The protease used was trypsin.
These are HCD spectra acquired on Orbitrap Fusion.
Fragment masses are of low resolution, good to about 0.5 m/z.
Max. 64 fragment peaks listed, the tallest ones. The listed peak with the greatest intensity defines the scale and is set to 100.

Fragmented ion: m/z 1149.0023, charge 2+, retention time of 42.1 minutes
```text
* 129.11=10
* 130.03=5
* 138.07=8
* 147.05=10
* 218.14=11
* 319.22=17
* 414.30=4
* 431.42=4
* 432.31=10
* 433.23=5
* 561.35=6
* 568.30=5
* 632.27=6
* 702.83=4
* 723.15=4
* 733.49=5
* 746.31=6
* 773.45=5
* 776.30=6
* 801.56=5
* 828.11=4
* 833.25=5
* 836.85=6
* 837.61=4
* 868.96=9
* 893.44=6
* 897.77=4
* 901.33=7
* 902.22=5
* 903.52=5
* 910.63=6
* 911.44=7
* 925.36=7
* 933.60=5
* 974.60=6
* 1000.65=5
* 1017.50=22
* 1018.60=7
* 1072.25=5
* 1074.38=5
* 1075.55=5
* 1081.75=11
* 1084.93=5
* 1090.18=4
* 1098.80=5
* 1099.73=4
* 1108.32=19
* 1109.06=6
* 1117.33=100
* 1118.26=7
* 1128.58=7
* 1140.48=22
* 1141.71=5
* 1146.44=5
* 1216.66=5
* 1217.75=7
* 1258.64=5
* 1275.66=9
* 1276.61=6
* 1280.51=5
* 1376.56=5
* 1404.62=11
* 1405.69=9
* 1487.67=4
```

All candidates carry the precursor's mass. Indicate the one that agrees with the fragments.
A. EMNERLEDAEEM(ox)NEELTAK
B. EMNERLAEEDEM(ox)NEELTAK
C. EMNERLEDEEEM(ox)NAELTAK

Choice C (EMNERLEDEEEM(ox)NAELTAK).

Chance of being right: 0.99
Marked peaks: y(1)-18 at 129.11, y(1) at 147.05, y(2) at 218.14, y(3) at 319.22, y(4)-18 at 414.30, y(4) at 432.31, y(5) at 561.35, y(7) at 746.31, b(6) at 773.45, b(14)^2+ at 868.96, y(8) at 893.44, b(8) at 1017.50, b(8) isotope at 1018.60, b(9)-18 at 1128.58, b(9) at 1146.44, b(10)-17 at 1258.64, b(10) at 1275.66, b(10) isotope at 1276.61, y(11) at 1280.51, a(11) at 1376.56, b(11) at 1404.62, b(11) isotope at 1405.69